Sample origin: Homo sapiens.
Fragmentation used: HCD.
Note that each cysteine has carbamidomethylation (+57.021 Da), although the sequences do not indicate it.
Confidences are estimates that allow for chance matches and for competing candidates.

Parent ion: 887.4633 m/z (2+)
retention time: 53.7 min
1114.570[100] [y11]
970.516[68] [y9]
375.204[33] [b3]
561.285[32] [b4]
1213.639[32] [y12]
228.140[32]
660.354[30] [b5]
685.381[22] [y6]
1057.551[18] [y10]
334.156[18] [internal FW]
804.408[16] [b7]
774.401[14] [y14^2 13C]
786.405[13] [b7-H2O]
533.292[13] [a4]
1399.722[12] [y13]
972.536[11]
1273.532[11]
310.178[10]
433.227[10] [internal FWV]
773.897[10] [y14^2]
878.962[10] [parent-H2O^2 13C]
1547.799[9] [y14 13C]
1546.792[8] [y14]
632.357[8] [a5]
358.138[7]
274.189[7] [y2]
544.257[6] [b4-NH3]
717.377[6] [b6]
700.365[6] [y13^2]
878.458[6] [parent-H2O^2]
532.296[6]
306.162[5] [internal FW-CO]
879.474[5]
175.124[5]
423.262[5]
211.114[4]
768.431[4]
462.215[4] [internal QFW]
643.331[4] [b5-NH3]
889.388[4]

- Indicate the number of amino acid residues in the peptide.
  Residues: 16.

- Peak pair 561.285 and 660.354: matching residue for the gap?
  Delta = 99.069; match: valine (V) (residue mass 99.068).

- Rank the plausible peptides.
  VQFWVGSPSTPAGWVR
Confidence: very strong